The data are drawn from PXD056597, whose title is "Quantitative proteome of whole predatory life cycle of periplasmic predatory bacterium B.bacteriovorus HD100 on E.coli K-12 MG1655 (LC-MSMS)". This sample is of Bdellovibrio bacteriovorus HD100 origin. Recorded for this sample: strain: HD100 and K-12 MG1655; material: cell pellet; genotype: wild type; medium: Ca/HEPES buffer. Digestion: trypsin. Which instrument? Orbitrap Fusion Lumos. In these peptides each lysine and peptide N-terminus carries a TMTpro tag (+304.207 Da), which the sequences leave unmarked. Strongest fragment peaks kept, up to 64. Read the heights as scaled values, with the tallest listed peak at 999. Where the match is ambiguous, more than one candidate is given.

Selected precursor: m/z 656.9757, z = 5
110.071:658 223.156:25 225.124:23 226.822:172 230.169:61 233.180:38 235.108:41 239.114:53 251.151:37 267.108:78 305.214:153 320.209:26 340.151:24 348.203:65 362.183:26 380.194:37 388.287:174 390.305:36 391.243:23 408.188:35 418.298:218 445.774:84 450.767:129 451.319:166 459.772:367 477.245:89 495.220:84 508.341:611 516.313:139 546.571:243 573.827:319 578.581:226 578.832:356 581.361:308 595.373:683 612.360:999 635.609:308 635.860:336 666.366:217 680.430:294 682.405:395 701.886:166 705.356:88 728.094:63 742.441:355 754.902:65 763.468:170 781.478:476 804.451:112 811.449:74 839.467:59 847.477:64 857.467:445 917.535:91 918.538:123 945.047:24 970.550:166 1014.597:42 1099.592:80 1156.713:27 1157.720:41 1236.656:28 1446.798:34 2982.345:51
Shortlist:
1. IYVTHLDANAKPLHEIDFSGK	confident
Chemical formula: C132[13C]21H241N31[15N]6O41
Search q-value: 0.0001
Taxon: Bdellovibrio bacteriovorus
Precursor neutral mass: 3279.842 Da
Order not fixed by the main ion series: A8-N9, P12-L13
Assignments:
110.071 658 immonium H
223.156 25 HL-CO internal
225.124 23 unknown
226.822 172 unknown
230.169 61 unknown
233.180 38 unknown
235.108 41 FS internal
239.114 53 TH internal
251.151 37 HL internal
267.108 78 HE internal
305.214 153 intact tag
320.209 26 unknown
340.151 24 unknown
348.203 65 PLH internal
362.183 26 LHE-H2O internal
380.194 37 LHE internal
388.287 174 unknown
390.305 36 a1
391.243 23 unknown
408.188 35 unknown
418.298 218 b1
445.774 84 unknown
450.767 129 b5-H2O++
451.319 166 y1
459.772 367 b5++
477.245 89 PLHE internal
495.220 84 HEID internal
508.341 611 y2
516.313 139 b6++
546.571 243 unknown
573.827 319 b7++
578.581 226 unknown
578.832 356 unknown
581.361 308 b2
595.373 683 y3
612.360 999 b11+++
635.609 308 unknown
635.860 336 unknown
666.366 217 b9++
680.430 294 b3
682.405 395 b13+++
701.886 166 b10++
705.356 88 PLHEID internal
728.094 63 b14+++
742.441 355 y4
754.902 65 unknown
763.468 170 b4-H2O
781.478 476 b4
804.451 112 unknown
811.449 74 unknown
839.467 59 unknown
847.477 64 unknown
857.467 445 y5
917.535 91 unknown
918.538 123 b5
945.047 24 unknown
970.550 166 y6
1014.597 42 b13-NH3++
1099.592 80 y7
1156.713 27 unknown
1157.720 41 unknown
1236.656 28 y8
1446.798 34 y10
2982.345 51 unknown